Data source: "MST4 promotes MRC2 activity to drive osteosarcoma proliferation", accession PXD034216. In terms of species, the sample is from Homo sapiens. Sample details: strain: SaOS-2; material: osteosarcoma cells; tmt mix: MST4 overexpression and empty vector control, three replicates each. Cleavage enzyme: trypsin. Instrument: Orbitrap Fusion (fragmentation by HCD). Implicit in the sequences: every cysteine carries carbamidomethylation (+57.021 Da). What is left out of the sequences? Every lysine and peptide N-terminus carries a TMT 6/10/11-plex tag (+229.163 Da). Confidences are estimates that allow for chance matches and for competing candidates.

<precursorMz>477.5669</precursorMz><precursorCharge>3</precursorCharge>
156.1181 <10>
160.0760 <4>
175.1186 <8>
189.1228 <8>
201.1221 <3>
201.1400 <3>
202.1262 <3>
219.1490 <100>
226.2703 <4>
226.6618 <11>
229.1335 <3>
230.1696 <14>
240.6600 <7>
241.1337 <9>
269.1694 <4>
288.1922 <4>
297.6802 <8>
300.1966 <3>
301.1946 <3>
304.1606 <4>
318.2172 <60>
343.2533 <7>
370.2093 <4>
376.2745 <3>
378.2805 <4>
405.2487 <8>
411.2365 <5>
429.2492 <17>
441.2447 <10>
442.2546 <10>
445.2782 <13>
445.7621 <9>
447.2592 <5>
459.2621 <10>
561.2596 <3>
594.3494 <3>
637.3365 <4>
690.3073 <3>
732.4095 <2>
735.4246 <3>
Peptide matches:
1. LHGGM[Oxidation]EQEER (highly likely, 90%)
Formula: C55[13C]4H96N17[15N]O21S
Monoisotopic mass: 1429.6823 Da
Mass error: -2.4 ppm
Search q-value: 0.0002
Protein match: ATP-dependent DNA helicase DDX31 (DDX31, Q9H8H2)
Protein positions: 558-567
Observed mass: 1429.679 Da
Interpreted peaks:
y1 175.1186
intact tag 230.1696
b2^2 240.6600
b3^2 269.1694
b4^2 297.6802
y2 304.1606
b1 343.2533
y4 561.2596
b4 594.3494
y5 690.3073